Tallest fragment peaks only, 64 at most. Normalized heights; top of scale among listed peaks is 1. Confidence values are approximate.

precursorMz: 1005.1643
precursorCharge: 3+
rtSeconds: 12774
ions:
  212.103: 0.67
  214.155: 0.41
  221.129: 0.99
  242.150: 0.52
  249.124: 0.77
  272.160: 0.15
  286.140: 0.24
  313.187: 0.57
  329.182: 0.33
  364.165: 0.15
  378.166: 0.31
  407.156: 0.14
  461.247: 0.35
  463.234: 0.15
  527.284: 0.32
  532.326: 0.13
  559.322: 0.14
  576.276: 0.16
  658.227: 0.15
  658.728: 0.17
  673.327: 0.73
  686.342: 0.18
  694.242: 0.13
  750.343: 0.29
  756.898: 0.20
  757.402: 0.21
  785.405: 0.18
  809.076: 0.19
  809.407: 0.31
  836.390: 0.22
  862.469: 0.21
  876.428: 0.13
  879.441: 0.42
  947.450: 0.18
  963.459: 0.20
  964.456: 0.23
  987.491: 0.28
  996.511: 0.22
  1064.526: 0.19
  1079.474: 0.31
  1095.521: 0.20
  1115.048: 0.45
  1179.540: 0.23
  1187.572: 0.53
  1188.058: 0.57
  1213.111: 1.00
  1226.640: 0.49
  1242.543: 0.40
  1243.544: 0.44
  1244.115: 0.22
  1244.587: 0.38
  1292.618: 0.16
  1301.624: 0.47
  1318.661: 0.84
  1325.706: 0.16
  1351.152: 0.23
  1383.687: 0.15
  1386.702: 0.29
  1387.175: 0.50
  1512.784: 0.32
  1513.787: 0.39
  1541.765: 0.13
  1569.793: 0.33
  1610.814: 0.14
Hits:
#1 [+57.0215]-LAAVDLGQTDDQQRADALQAMADALAER, probability 0.35
Matched peaks: y5 = 559.322 | y8 = 876.428 | y9 = 947.450 | y22^2+ = 1187.572 | y23^2+ = 1244.115 | y24^2+ = 1301.624 | y25^2+ = 1351.152 | b2 = 242.150 | b3 = 313.187 | b5 = 527.284 | y24-H2O^2+ = 1292.618 | a2 = 214.155

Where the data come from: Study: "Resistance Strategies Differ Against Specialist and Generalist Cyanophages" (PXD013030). Recorded for this sample: organism: Synechococcus; treatment: cyanophage infection. Proteins were cut into peptides with trypsin. The instrument in this experiment was Q Exactive; ions were fragmented by HCD.